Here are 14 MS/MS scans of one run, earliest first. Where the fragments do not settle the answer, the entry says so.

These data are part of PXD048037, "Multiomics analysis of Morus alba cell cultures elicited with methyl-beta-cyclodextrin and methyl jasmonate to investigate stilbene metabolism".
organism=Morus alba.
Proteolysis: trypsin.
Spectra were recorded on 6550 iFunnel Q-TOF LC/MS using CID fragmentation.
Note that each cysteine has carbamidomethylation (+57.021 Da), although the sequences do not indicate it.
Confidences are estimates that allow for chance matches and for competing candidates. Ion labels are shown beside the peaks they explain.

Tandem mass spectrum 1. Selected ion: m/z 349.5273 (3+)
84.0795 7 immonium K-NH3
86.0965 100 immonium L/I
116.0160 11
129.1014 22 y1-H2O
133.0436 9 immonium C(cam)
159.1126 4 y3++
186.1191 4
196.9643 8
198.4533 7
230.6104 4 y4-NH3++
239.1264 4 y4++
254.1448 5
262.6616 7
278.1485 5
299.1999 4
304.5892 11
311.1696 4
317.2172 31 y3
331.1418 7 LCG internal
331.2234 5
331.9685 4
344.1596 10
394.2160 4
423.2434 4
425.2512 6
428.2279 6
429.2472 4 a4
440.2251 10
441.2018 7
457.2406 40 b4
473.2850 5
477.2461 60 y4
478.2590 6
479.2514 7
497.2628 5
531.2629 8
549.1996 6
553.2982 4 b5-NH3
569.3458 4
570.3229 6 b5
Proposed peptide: KVNDLCGIK (80%) / none of these (20%)
Measured neutral mass: 1045.560 Da

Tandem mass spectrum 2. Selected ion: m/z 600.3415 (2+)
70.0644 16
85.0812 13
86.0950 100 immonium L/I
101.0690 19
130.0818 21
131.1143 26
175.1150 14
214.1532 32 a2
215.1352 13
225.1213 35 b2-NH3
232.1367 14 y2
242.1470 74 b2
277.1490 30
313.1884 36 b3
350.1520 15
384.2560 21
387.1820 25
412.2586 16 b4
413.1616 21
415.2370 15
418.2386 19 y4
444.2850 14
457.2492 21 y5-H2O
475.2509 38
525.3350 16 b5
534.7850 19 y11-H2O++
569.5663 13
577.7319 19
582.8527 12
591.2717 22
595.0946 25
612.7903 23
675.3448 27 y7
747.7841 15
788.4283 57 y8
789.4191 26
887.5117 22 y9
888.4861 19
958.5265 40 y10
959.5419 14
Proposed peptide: IQAVIEAGVSGR (99%)
Calculated monoisotopic mass: 1198.6670 Da | Mass error: +1.2 ppm | Measured neutral mass: 1198.668 Da | Order not shown by the fragments: I1-Q2, E6-G8, V9-S10, G11-R12

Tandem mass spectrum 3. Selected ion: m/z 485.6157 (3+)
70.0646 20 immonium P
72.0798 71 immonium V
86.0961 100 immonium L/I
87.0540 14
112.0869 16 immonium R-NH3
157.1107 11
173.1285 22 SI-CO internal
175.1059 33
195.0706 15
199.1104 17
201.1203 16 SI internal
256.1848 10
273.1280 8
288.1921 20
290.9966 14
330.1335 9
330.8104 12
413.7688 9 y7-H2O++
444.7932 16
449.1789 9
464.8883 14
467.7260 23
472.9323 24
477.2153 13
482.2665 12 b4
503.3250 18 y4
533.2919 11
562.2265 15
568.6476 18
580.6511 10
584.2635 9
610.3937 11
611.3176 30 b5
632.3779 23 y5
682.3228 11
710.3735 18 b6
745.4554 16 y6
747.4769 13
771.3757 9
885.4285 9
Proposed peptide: RVPEEVLESIRK (90%)
Calculated monoisotopic mass: 1453.8253 Da | Mass error: -0.0 ppm | Measured neutral mass: 1453.825 Da | Order not shown by the fragments: R1-E4, S9-K12

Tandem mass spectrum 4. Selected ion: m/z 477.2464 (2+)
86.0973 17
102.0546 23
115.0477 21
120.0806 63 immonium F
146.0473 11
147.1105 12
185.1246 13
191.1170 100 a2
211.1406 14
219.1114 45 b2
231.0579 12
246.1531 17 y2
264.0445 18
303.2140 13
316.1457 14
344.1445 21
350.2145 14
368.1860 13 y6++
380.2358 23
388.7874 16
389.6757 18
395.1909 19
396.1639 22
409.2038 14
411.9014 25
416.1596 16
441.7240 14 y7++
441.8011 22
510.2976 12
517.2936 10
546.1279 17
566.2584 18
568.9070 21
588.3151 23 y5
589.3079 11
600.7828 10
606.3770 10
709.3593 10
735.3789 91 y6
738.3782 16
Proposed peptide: AFFDQVAR (95%)
Calculated monoisotopic mass: 952.4767 Da | Mass error: +1.7 ppm | Measured neutral mass: 952.478 Da | Order not shown by the fragments: D4-V6, A7-R8

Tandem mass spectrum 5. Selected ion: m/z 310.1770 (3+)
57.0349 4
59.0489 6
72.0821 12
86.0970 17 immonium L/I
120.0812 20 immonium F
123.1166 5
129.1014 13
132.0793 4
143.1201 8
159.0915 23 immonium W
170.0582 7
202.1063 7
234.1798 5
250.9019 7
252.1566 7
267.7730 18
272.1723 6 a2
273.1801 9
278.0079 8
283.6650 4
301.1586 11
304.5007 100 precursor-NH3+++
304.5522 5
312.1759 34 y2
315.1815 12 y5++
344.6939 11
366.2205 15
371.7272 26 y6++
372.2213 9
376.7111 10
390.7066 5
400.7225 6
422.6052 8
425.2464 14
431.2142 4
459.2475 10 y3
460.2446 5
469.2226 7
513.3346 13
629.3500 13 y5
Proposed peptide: WLGLFHR (95%)
Calculated monoisotopic mass: 927.5079 Da | Mass error: +1.4 ppm | Measured neutral mass: 927.509 Da | Order not shown by the fragments: G3-L4, H6-R7

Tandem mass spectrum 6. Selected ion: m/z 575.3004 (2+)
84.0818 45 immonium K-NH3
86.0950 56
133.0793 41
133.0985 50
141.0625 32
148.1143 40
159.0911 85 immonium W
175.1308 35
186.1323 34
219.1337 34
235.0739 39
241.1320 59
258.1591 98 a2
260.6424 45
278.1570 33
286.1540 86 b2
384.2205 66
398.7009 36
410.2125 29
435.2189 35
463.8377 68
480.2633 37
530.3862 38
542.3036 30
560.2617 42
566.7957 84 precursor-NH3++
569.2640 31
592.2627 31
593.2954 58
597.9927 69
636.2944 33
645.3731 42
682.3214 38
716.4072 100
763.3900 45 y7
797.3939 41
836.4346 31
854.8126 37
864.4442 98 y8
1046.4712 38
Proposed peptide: WVTSPFDVAK (60%) / none of these (40%)
Measured neutral mass: 1148.586 Da

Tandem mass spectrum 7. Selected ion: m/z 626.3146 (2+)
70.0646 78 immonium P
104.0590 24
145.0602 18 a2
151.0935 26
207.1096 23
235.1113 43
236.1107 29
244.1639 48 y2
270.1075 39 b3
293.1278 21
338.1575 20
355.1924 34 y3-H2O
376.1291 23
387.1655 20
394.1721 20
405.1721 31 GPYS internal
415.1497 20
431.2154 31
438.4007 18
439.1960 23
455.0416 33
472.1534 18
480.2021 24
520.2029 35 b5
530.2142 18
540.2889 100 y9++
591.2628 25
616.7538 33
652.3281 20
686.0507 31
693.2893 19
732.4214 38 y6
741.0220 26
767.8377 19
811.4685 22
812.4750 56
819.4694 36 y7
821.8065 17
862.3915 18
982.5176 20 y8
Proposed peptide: DGPYSFVIEPK (99%)
Calculated monoisotopic mass: 1250.6183 Da | Mass error: -2.9 ppm | Measured neutral mass: 1250.615 Da | Order not shown by the fragments: D1-G2, F6-E9, P10-K11

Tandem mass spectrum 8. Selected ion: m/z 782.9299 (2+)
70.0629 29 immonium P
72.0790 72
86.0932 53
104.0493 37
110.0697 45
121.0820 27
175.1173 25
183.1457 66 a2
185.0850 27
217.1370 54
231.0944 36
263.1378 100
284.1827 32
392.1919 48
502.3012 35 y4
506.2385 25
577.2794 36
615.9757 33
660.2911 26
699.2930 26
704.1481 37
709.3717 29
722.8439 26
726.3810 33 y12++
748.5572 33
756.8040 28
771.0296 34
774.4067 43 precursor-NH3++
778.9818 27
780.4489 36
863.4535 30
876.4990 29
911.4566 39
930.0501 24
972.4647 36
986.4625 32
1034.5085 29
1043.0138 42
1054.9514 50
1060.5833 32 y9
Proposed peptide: IPFFNAPIYLQNK (90%)
Calculated monoisotopic mass: 1563.8449 Da | Mass error: +0.2 ppm | Measured neutral mass: 1563.845 Da | Order not shown by the fragments: P2-F4, N5-Y9, L10-K13

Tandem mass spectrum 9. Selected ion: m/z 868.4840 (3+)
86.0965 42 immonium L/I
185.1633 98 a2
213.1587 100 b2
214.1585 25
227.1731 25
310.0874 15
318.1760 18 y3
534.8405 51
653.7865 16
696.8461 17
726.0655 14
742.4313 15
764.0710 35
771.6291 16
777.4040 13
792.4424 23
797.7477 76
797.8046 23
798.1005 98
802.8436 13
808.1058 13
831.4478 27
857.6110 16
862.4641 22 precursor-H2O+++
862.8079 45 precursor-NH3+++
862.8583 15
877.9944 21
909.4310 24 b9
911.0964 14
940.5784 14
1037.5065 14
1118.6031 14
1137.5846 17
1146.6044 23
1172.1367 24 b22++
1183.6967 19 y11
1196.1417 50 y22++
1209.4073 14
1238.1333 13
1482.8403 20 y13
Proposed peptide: LVTGGTENHLVLWDLRPLGLTGNK (90%)
Calculated monoisotopic mass: 2602.4231 Da | Mass error: +2.7 ppm | Measured neutral mass: 2602.430 Da | Order not shown by the fragments: L1-V2, T3-H9, L10-V11, L12-W13, D14-T21, N23-K24

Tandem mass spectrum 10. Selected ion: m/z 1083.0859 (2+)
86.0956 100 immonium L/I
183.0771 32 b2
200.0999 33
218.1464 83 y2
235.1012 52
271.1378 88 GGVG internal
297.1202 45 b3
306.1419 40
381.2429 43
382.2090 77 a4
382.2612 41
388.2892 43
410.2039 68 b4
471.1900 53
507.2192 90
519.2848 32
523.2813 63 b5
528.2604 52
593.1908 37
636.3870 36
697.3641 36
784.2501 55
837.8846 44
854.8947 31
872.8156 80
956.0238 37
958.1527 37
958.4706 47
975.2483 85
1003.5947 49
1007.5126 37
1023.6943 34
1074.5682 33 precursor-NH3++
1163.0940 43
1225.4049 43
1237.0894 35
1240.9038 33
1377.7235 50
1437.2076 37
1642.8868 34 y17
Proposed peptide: (pyro)-QANILITAASGGVGHYAVQLAK (60%) / none of these (40%)
Measured neutral mass: 2164.157 Da

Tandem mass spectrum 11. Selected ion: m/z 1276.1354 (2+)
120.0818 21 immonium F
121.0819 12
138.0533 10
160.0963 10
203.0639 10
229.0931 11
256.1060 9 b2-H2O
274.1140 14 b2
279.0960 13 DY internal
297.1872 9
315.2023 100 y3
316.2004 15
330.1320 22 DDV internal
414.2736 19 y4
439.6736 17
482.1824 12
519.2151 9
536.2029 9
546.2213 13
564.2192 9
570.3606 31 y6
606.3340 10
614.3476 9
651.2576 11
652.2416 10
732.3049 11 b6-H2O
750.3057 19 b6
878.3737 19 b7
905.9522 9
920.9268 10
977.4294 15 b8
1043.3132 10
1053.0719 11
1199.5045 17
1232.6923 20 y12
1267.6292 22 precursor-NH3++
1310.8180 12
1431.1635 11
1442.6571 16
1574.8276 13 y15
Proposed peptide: WSFDDVQVNDISLADYIGVVPAK (90%)
Calculated monoisotopic mass: 2550.2642 Da | Mass error: -3.1 ppm | Measured neutral mass: 2550.256 Da | Order not shown by the fragments: W1-S2, F3-V6, N9-I11, S12-I17, G18-V19, P21-K23

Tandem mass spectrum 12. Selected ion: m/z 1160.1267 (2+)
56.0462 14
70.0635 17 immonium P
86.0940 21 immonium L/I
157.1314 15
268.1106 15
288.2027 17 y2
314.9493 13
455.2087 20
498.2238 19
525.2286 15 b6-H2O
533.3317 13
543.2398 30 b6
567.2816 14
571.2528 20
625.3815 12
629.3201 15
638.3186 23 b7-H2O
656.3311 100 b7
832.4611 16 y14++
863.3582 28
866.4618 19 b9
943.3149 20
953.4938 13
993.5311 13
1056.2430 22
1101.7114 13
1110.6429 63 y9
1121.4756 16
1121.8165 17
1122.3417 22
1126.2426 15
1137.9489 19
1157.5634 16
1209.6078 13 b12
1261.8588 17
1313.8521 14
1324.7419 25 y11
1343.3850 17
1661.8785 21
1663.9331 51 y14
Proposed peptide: GDLGAELPIEDVPLLQEEIIR (90%)
Calculated monoisotopic mass: 2318.2369 Da | Mass error: +0.8 ppm | Measured neutral mass: 2318.239 Da | Order not shown by the fragments: G1-E6, P8-I9, D11-V12, P13-I19, I20-R21

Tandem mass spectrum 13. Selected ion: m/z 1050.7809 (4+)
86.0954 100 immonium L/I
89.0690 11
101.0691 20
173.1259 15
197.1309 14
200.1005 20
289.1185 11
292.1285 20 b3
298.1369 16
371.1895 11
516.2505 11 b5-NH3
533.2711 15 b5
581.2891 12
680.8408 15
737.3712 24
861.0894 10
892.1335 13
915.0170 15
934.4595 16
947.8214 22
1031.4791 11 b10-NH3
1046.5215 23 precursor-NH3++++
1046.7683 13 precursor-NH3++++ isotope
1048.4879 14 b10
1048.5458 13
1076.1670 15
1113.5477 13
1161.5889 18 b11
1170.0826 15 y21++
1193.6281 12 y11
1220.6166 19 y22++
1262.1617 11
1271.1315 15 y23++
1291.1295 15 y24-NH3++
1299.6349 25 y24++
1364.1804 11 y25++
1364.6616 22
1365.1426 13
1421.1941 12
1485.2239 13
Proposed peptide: YGAIQEVESAIAQLEGTTDENLMLTETVGPEHIAEVVSR (90%)
Calculated monoisotopic mass: 4199.0580 Da | Mass error: +8.7 ppm | Measured neutral mass: 4199.094 Da | Order not shown by the fragments: Y1-A3, I4-Q5, E6-A10, A12-L14, D19-V28, G29-R39

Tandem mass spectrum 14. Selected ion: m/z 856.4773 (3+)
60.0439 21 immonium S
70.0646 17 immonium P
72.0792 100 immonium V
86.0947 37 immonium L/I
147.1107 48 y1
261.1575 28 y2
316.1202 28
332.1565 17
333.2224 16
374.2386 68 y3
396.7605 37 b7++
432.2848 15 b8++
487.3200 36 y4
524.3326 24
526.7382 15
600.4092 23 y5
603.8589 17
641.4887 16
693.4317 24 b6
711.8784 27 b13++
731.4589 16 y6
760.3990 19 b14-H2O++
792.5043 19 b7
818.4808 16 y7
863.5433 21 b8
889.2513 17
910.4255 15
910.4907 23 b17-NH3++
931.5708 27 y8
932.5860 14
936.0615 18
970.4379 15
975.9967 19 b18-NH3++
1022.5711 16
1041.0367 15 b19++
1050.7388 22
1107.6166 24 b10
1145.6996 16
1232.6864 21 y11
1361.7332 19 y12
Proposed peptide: NRPLLVVAEDVESDVLSMLILNK (99%)
Calculated monoisotopic mass: 2566.4040 Da | Mass error: +2.4 ppm | Measured neutral mass: 2566.410 Da | Order not shown by the fragments: N1-V6, E9-D10, D14-V15